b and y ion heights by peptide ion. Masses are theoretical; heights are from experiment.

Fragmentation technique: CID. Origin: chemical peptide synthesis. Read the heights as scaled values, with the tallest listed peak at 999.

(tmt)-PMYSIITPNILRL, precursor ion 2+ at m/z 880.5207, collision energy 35
401.287: I = 21 y_3 / 458.263: I = 166 b_2 / 514.371: I = 21 y_4 / 621.327: I = 270 b_3 / 628.414: I = 42 y_5 / 651.893: I = 166 y_11++ / 708.359: I = 437 b_4 / 717.413: I = 21 y_12++ /
725.467: I = 375 y_6 / 814.973: I = 999 b_12++ / 821.443: I = 333 b_5 / 826.515: I = 291 y_7 / 934.527: I = 375 b_6 / 939.599: I = 333 y_8 / 1035.575: I = 416 b_7 / 1052.683: I = 146 y_9 /
1139.715: I = 333 y_10 / 1246.670: I = 62 b_9 / 1302.778: I = 187 y_11 / 1359.754: I = 62 b_10 / 1433.818: I = 42 y_12 / 1472.838: I = 21 b_11

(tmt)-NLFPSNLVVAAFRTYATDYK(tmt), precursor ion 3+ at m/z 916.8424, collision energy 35
344.213: I = 130 b_1 / 376.276: I = 130 y_1 / 457.297: I = 190 b_2 / 495.261: I = 10 y_6++ / 539.339: I = 500 y_2 / 545.785: I = 10 y_7++ / 604.366: I = 300 b_3 / 654.366: I = 40 y_3 /
697.369: I = 60 y_9++ / 701.418: I = 30 b_4 / 732.888: I = 30 y_10++ / 755.414: I = 60 y_4 / 768.406: I = 60 y_11++ / 788.450: I = 60 b_5 / 817.941: I = 80 y_12++ / 826.451: I = 130 y_5 /
829.983: I = 130 b_13++ / 867.475: I = 100 y_13++ / 880.506: I = 90 b_14++ / 902.493: I = 120 b_6 / 962.038: I = 20 b_15++ / 981.038: I = 20 y_15++ / 989.514: I = 40 y_6 / 997.557: I = 60 b_16++ /
1015.577: I = 70 b_7 / 1024.554: I = 40 y_16++ / 1073.081: I = 859 y_17++ / 1090.562: I = 80 y_7 / 1105.594: I = 999 b_18++ / 1114.646: I = 60 b_8 / 1146.615: I = 310 y_18++ / 1187.126: I = 100 b_19++ /
1203.157: I = 160 y_19++ / 1213.714: I = 60 b_9 / 1284.751: I = 30 b_10 / 1355.788: I = 30 b_11 / 1393.731: I = 10 y_9 / 1634.874: I = 20 y_12 / 1733.942: I = 20 y_13

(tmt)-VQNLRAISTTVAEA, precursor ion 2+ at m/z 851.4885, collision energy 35
329.239: I = 30 b_1 / 457.297: I = 20 b_2 / 512.827: I = 40 b_7++ / 556.343: I = 20 b_8++ / 566.322: I = 10 y_11++ / 571.340: I = 30 b_3 / 591.298: I = 10 y_6 / 606.867: I = 20 b_9++ /
657.391: I = 260 b_10++ / 684.424: I = 80 b_4 / 706.925: I = 200 b_11++ / 742.443: I = 569 b_12++ / 791.415: I = 10 y_8 / 806.965: I = 999 b_13++ / 840.525: I = 20 b_5 / 911.562: I = 10 b_6 /
1018.553: I = 20 y_10 / 1024.646: I = 50 b_7 / 1111.678: I = 20 b_8 / 1131.637: I = 10 y_11 / 1212.726: I = 20 b_9 / 1245.680: I = 20 y_12 / 1313.774: I = 20 b_10 / 1373.738: I = 30 y_13 /
1412.842: I = 20 b_11 / 1483.879: I = 20 b_12

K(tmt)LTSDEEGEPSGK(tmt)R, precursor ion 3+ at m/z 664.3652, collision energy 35
330.218: I = 10 b_4++ / 338.719: I = 10 y_4++ / 387.245: I = 869 y_5++ / 451.766: I = 40 y_6++ / 471.349: I = 110 b_2 / 480.277: I = 699 y_7++ / 516.774: I = 30 b_7++ / 544.799: I = 400 y_8++ /
572.397: I = 50 b_3 / 589.398: I = 20 y_3 / 609.320: I = 999 y_9++ / 658.333: I = 210 b_10++ / 676.430: I = 10 y_4 / 710.349: I = 20 y_11++ / 760.873: I = 100 y_12++ / 773.483: I = 180 y_5 /
774.456: I = 629 b_5 / 902.526: I = 40 y_6 / 903.498: I = 180 b_6 / 908.988: I = 220 b_13++ / 959.547: I = 50 y_7 / 1032.541: I = 250 b_7 / 1089.562: I = 60 b_8 / 1217.632: I = 20 y_9 /
1218.605: I = 220 b_9 / 1419.691: I = 10 y_11

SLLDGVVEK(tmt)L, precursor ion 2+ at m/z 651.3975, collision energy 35
201.123: I = 10 b_2 / 314.207: I = 10 b_3 / 429.234: I = 50 b_4 / 486.256: I = 20 b_5 / 489.360: I = 120 y_2 / 494.797: I = 10 y_7++ / 551.339: I = 100 y_8++ / 585.324: I = 999 b_6 /
607.882: I = 50 y_9++ / 618.402: I = 260 y_3 / 684.393: I = 110 b_7 / 717.471: I = 360 y_4 / 813.435: I = 70 b_8 / 816.539: I = 30 y_5 / 873.561: I = 60 y_6 / 988.588: I = 50 y_7

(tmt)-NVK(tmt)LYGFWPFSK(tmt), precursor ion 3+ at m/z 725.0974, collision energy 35
344.213: I = 30 b_1 / 354.218: I = 50 y_4++ / 376.276: I = 60 y_1 / 400.773: I = 60 b_3++ / 443.282: I = 50 b_2 / 447.258: I = 40 y_5++ / 457.315: I = 100 b_4++ / 463.308: I = 90 y_2 /
538.847: I = 210 b_5++ / 567.358: I = 160 b_6++ / 610.376: I = 90 y_3 / 640.892: I = 549 b_7++ / 687.376: I = 10 y_9++ / 707.429: I = 999 y_4 / 733.932: I = 340 b_8++ / 782.458: I = 30 b_9++ /
800.539: I = 10 b_3 / 855.992: I = 30 b_10++ / 866.005: I = 20 y_10++ / 893.508: I = 110 y_5 / 899.508: I = 30 b_11++ / 913.624: I = 10 b_4 / 915.540: I = 50 y_11++ / 1040.577: I = 30 y_6 /
1076.687: I = 20 b_5 / 1097.598: I = 60 y_7 / 1133.708: I = 10 b_6 / 1260.661: I = 20 y_8 / 1280.777: I = 50 b_7 / 1466.856: I = 50 b_8

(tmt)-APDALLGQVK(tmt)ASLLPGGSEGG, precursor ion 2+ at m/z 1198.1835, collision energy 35
513.287: I = 171 b_3 / 560.231: I = 485 y_7 / 584.324: I = 214 b_4 / 673.315: I = 100 y_8 / 697.408: I = 71 b_5 / 726.453: I = 86 b_10++ / 761.971: I = 143 b_11++ / 764.930: I = 43 y_14++ /
786.399: I = 43 y_9 / 793.441: I = 14 y_15++ / 805.488: I = 86 b_12++ / 810.492: I = 114 b_6 / 849.983: I = 57 y_16++ / 862.030: I = 542 b_13++ / 867.514: I = 157 b_7 / 873.431: I = 29 y_10 /
906.525: I = 71 y_17++ / 918.572: I = 999 b_14++ / 942.044: I = 43 y_18++ / 944.468: I = 43 y_11 / 967.098: I = 71 b_15++ / 995.572: I = 157 b_8 / 999.557: I = 100 y_19++ / 1024.119: I = 257 b_17++ /
1048.083: I = 185 y_20++ / 1067.635: I = 171 b_18++ / 1094.641: I = 143 b_9 / 1132.157: I = 342 b_19++ / 1160.667: I = 728 b_20++ / 1301.726: I = 114 y_12 / 1400.795: I = 57 y_13 / 1451.899: I = 86 b_10 /
1522.936: I = 57 b_11 / 1528.853: I = 43 y_14 / 1585.875: I = 43 y_15 / 1609.968: I = 29 b_12 / 1698.959: I = 43 y_16 / 1723.052: I = 128 b_13 / 1812.043: I = 71 y_17 / 1836.136: I = 442 b_14 /
1883.080: I = 71 y_18

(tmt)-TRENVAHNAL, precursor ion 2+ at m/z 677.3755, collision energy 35
317.182: I = 10 y_3 / 450.759: I = 40 b_6++ / 454.241: I = 70 y_4 / 487.319: I = 20 b_2 / 519.288: I = 410 b_7++ / 525.278: I = 40 y_5 / 576.310: I = 999 b_8++ / 611.828: I = 539 b_9++ /
616.362: I = 30 b_3 / 624.346: I = 20 y_6 / 730.405: I = 30 b_4 / 738.389: I = 20 y_7 / 829.473: I = 90 b_5 / 900.510: I = 210 b_6 / 1023.533: I = 10 y_9 / 1037.569: I = 60 b_7

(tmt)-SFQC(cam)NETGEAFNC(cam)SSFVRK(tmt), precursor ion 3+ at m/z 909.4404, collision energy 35
316.226: I = 19 y_3++ / 317.202: I = 92 b_1 / 376.276: I = 240 y_1 / 389.760: I = 19 y_4++ / 464.271: I = 148 b_2 / 476.793: I = 55 y_6++ / 532.377: I = 74 y_2 / 556.808: I = 37 y_7++ /
592.329: I = 259 b_3 / 613.829: I = 92 y_8++ / 631.445: I = 92 y_3 / 687.364: I = 204 y_9++ / 722.882: I = 833 y_10++ / 752.360: I = 166 b_4 / 778.514: I = 148 y_4 / 787.403: I = 166 y_11++ /
815.914: I = 314 y_12++ / 865.546: I = 204 y_5 / 866.403: I = 999 b_5 / 930.959: I = 111 y_14++ / 952.578: I = 92 y_6 / 987.981: I = 166 y_15++ / 995.445: I = 370 b_6 / 1067.996: I = 166 y_16++ /
1096.493: I = 222 b_7 / 1112.608: I = 111 y_7 / 1132.025: I = 222 y_17++ / 1153.515: I = 92 b_8 / 1176.023: I = 296 b_18++ / 1205.559: I = 278 y_18++ / 1226.651: I = 130 y_8 / 1282.557: I = 278 b_9 /
1353.594: I = 148 b_10 / 1373.720: I = 92 y_9 / 1444.757: I = 74 y_10 / 1500.663: I = 55 b_11 / 1614.706: I = 37 b_12 / 1630.821: I = 74 y_12

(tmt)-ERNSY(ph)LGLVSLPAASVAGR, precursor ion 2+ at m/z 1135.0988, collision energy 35
359.213: I = 50 b_1 / 402.246: I = 60 y_4 / 489.278: I = 100 y_5 / 514.298: I = 10 y_11++ / 515.314: I = 80 b_2 / 560.315: I = 60 y_6 / 570.840: I = 20 y_12++ / 629.357: I = 130 b_3 /
631.352: I = 40 y_7 / 671.342: I = 40 b_9++ / 716.389: I = 30 b_4 / 728.405: I = 999 y_8 / 841.489: I = 320 y_9 / 890.963: I = 30 b_14++ / 928.521: I = 549 y_10 / 955.996: I = 360 y_18++ /
959.419: I = 40 b_5 / 984.014: I = 30 b_16++ / 1019.532: I = 30 b_17++ / 1027.589: I = 320 y_11 / 1048.043: I = 130 b_18++ / 1072.503: I = 420 b_6 / 1140.674: I = 60 y_12 / 1197.695: I = 180 y_13 /
1242.608: I = 190 b_8 / 1310.779: I = 120 y_14 / 1341.677: I = 300 b_9 / 1428.709: I = 70 b_10 / 1541.793: I = 260 b_11 / 1553.809: I = 50 y_15 / 1638.845: I = 10 b_12 / 1640.841: I = 130 y_16 /
1709.882: I = 70 b_13 / 1754.884: I = 70 y_17 / 1780.920: I = 90 b_14 / 1867.952: I = 10 b_15 / 1910.985: I = 50 y_18 / 1967.020: I = 10 b_16

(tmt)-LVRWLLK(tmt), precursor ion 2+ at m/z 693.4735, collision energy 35
343.254: I = 264 b_1 / 376.276: I = 999 y_1 / 392.755: I = 59 b_4++ / 394.765: I = 44 y_4++ / 442.323: I = 220 b_2 / 449.297: I = 44 b_5++ / 472.816: I = 162 y_5++ / 489.360: I = 793 y_2 /
505.839: I = 147 b_6++ / 522.350: I = 162 y_6++ / 598.424: I = 852 b_3 / 602.444: I = 720 y_3 / 784.503: I = 338 b_4 / 788.523: I = 588 y_4 / 897.587: I = 779 b_5 / 944.624: I = 162 y_5 /
1010.671: I = 588 b_6 / 1043.693: I = 176 y_6